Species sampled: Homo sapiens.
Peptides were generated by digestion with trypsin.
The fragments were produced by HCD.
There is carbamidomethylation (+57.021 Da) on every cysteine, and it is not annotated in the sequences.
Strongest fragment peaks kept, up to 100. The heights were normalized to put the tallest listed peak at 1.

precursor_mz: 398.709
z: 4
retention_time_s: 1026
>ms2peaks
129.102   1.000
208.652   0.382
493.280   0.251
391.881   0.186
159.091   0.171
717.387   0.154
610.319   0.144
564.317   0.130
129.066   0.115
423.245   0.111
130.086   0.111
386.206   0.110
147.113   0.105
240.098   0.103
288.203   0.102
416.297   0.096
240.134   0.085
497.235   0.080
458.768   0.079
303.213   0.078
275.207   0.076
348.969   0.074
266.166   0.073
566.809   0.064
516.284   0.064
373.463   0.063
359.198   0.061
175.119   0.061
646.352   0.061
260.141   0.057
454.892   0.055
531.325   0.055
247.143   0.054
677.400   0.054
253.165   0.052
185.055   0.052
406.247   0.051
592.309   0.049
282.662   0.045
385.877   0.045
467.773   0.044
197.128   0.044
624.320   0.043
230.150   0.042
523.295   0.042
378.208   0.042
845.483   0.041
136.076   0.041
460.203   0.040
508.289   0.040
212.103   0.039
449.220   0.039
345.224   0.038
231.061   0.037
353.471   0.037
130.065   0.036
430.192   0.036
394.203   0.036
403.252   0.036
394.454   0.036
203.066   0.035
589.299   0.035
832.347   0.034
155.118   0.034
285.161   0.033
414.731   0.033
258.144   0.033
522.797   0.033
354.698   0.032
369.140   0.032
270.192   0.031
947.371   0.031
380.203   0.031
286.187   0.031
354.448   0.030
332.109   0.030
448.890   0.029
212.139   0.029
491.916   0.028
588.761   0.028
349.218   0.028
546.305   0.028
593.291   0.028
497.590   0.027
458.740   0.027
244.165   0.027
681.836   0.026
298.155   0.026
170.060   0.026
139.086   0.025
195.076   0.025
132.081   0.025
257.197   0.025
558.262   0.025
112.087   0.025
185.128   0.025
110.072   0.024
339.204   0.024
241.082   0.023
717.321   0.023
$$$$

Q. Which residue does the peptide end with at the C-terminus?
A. Lysine, i.e. K.

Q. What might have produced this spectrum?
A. {"TKDDTWKADDLRK": 0.99}

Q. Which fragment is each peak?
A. y1 at 147.113; y2 at 303.213; y3 at 416.297; y3++ at 208.652; y4 at 531.325; y4++ at 266.166; y5 at 646.352; y6 at 717.387; y6++ at 359.198; y7 at 845.483; y7++ at 423.245; y8++ at 516.284; y9++ at 566.809; y9+++ at 378.208; y10++ at 624.320; y11++ at 681.836; y11+++ at 454.892; y12+++ at 497.590; b2 at 230.150; b4 at 460.203; b10++ at 588.761; y1-H2O at 129.102; y1-NH3 at 130.086; y2-NH3 at 286.187; y7-NH3++ at 414.731; b2-H2O at 212.139; precursor-H2O++++ at 394.203; precursor-NH3++++ at 394.454; internal-DDT at 332.109; internal-KADD at 430.192; immonium R-NH3 at 112.087; immonium W at 159.091